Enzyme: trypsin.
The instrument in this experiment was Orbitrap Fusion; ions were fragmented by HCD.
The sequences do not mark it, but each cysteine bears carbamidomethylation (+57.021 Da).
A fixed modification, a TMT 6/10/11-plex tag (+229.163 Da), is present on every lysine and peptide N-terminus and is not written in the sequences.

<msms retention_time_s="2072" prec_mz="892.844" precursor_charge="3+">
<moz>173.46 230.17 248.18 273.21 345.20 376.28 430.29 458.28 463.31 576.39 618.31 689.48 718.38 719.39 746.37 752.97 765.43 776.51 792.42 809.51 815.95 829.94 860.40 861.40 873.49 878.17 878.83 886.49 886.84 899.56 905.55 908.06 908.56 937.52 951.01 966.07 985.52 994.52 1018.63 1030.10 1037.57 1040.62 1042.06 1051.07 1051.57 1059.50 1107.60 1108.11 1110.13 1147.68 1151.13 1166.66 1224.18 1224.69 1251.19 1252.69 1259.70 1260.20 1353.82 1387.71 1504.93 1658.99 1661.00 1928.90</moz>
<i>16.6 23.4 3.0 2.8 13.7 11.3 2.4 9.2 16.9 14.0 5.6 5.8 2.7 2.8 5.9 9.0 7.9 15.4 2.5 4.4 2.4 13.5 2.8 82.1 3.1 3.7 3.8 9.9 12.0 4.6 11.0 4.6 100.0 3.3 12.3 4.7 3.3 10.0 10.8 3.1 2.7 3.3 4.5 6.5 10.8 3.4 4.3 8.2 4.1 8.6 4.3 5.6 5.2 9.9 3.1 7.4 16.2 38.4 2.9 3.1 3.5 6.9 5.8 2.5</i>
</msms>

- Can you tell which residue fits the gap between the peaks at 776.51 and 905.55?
  Subtraction gives 129.04, which matches the residue mass of glutamate (E) (129.04).

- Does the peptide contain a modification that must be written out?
  The answer is no.

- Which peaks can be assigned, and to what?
  376.28  y1 +K
463.31  y2 +S
576.39  y3 +I
689.48  y4 +I
776.51  y5 +S
905.55  y6 +E
1018.63  y7 +L
1147.68  y8 +E
1504.93  y9 +K
752.97  y9(2+)
809.51  y10(2+) +I
908.56  y12(2+) +PT
966.07  y13(2+) +D
1030.10  y14(2+) +Q
1110.13  y15(2+) +C
1166.66  y16(2+) +L
345.20  b1 +D
458.28  b2 +L
618.31  b3 +C
746.37  b4 +Q
861.40  b5 +D
1059.50  b7 +PT
765.43  b9(2+) +IK
829.94  b10(2+) +E
886.49  b11(2+) +L
951.01  b12(2+) +E
994.52  b13(2+) +S
1051.07  b14(2+) +I
1107.60  b15(2+) +I
1151.13  b16(2+) +S
899.56  y12-H2O(2+)
985.52  b13-H2O(2+)
1042.06  b14-H2O(2+)
430.29  a2
718.38  a4
886.84  prec-H2O(3+)
230.17  whole tag
1051.57  b14(2+) 13C
1108.11  b15(2+) 13C

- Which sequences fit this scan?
    DLCQDPTIKELESIISK 99%

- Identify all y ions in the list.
  y1, y2, y3, y4, y5, y6, y7, y8, y9, y10, y12, y13, y14, y15 and y16.

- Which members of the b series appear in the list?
  b1, b2, b3, b4, b5, b7, b9, b10, b11, b12, b13, b14, b15 and b16.

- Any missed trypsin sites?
  Cleavage was missed after K9, for a total of 1.